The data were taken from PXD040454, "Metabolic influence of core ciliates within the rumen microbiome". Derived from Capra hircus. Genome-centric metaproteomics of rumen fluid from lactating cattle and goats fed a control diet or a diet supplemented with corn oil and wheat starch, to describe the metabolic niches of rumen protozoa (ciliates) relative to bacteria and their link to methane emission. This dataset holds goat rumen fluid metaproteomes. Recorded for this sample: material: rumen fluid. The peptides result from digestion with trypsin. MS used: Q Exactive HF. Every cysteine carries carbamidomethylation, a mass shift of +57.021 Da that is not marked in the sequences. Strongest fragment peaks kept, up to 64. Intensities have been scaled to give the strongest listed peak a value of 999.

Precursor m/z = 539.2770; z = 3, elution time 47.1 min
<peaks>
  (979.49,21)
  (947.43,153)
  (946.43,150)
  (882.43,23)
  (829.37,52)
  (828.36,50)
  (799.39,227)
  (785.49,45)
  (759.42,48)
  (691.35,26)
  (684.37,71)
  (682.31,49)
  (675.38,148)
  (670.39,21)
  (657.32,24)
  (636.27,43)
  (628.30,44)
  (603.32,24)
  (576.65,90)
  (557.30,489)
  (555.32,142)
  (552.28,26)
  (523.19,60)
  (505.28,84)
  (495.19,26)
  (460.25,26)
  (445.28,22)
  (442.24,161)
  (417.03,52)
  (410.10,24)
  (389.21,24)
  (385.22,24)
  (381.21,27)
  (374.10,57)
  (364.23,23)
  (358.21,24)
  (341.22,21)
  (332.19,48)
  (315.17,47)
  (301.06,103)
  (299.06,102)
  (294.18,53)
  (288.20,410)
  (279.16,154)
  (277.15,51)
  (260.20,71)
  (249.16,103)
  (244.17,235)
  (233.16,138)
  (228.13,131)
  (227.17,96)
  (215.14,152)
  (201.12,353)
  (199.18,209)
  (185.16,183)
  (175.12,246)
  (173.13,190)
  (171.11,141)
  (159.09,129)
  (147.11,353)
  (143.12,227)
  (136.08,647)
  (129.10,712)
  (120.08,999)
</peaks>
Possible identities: {"RGLDIEDM(ox)LPGDLR": 0.99}
Monoisotopic mass: 1614.8036 Da; Mass error: +3.5 ppm; Intensity explained: 26%; Bonds covered: 9 of 13; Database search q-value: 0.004; Protein: Carbonic anhydrase (CA6, A0A452DMT4); Organism: Capra hircus; Precursor neutral mass: 1614.809 Da; Order not shown by the fragments: R1-D4, G11-D12
Explained peaks: 175.12 y1, 279.16 y5^2+, 288.20 y2, 385.22 y3-H2O, 442.24 b4, 460.25 y4, 555.32 b5, 557.30 y5, 670.39 y6, 684.37 b6, 799.39 b7, 882.43 b8-CH4SO, 946.43 b8, 947.43 b8 iso1